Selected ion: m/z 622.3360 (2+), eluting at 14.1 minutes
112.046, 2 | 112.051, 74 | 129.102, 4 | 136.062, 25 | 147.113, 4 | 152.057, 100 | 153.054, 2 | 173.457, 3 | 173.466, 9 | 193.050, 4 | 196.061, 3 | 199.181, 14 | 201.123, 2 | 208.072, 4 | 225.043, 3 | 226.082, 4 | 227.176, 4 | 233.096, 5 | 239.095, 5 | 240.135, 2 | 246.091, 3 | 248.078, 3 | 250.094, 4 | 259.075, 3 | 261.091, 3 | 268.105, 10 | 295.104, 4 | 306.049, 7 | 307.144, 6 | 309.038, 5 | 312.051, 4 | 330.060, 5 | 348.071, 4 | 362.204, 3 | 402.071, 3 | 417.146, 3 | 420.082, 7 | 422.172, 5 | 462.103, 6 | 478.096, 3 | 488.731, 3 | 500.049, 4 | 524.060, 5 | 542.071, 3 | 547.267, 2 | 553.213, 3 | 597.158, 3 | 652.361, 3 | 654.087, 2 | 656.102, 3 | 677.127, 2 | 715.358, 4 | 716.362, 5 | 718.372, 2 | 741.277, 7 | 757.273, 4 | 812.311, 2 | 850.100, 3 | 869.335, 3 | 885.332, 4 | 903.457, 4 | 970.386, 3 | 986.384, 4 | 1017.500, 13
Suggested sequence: IINGQQDLNTK
Confidence in the match: 90%
Theoretical neutral mass: 1242.6568 Da
Error: +0.5 ppm
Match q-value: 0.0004
Neutral mass: 1242.657 Da
Stretches of unproven order: G4-Q5, Q6-L8, N9-T10
Labelled peaks: y1 at 147.113, y3 at 362.204, y6 at 718.372, y8 at 903.457, y9 at 1017.500, b2 at 227.176, y1-H2O at 129.102, a2 at 199.181

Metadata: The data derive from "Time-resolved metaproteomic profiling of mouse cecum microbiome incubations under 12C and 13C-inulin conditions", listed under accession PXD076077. Peptides were generated by digestion with trypsin. MS2 spectra: HCD, acquired on Orbitrap Fusion.